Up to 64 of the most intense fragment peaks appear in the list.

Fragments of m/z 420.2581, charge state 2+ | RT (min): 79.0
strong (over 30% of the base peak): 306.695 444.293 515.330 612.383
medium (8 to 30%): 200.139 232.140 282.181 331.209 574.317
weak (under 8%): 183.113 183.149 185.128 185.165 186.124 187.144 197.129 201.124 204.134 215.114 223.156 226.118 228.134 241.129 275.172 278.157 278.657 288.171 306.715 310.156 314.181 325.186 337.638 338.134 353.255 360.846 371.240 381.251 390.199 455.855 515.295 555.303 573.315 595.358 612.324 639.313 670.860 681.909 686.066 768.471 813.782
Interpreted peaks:
232.140: y2
331.209: y3
444.293: y4
515.330: y5
612.383: y6
306.695: y6++
768.471: y8
228.134: b3
325.186: b4
215.114: y2-NH3
314.181: y3-NH3
595.358: y6-NH3
200.139: a3
185.128: internal AL
197.129: internal VP
282.181: internal PAL
381.251: internal VPAL
Assignment: AGVPALVGR
Probability: 0.99
Mods: none | Molecular formula: C37H66N12O10 | Precursor error: -1.0 ppm | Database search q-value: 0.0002 | Precursor neutral mass: 838.502 Da | Order not fixed by the main ion series: G2-V3, G8-R9

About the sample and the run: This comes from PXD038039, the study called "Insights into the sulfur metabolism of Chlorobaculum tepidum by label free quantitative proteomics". The sample is from Chlorobaculum tepidum TLS. Conditions of this sample: material: whole cell lysate; time: 20 hours post incubation. Proteolysis: trypsin. Spectra were acquired by HCD fragmentation.